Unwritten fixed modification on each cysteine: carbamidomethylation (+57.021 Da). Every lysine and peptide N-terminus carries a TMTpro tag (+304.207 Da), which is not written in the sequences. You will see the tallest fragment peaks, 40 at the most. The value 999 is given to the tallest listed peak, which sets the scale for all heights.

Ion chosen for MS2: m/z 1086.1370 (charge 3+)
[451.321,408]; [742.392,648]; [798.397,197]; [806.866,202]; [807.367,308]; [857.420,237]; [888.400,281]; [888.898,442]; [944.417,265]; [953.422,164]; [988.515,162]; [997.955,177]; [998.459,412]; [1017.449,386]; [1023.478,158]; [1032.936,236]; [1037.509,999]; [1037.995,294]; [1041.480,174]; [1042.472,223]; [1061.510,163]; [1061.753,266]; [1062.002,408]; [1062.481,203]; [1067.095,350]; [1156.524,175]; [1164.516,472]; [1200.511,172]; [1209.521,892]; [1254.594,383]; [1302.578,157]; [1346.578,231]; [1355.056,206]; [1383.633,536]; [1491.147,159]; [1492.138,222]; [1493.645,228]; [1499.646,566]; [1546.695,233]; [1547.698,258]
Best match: YSNENENVEYLS[Phospho]EHFCDCMK
Assignment confidence: 0.99
Monoisotopic mass: 3255.3845 Da | Error: +1.4 ppm | Share of listed intensity explained: 51% | Bonds covered: 10 of 19 | Species: Plasmodium falciparum
Assignments: 742.39 is y3, 1499.65 is y9-H3PO4, 1383.63 is b9, 1164.52 is y6, 888.90 is y11-H3PO4^2 iso1, 998.46 is b14-H3PO4^2 iso1, 451.32 is y1, 1017.45 is y5, 1254.59 is b8, 807.37 is y10-H3PO4^2 iso1, 888.40 is y11-H3PO4^2, 1547.70 is b10 iso1, 857.42 is y4, 1546.70 is b10, 806.87 is y10-H3PO4^2, 798.40 is b4, 997.96 is b14-H3PO4^2, 1041.48 is b6, 1023.48 is b6-H2O

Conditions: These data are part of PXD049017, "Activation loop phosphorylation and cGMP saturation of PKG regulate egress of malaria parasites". This one is from Plasmodium falciparum 3D7. Sample details: strain: 3D7; material: schizonts; treatment: compound 2 for 2 h then washout for 15 min; extract: phosphopeptides (SMOAC TiO2 and Fe-NTA), high pH reversed-phase fraction; tmt mix: PKG-GFP control, pkg T695A and pkg T695E lines (rapamycin treated), 3 biological x 2 technical replicates; fraction: 4. The proteins had been digested by trypsin. How were the spectra acquired? On Orbitrap Eclipse, using CID.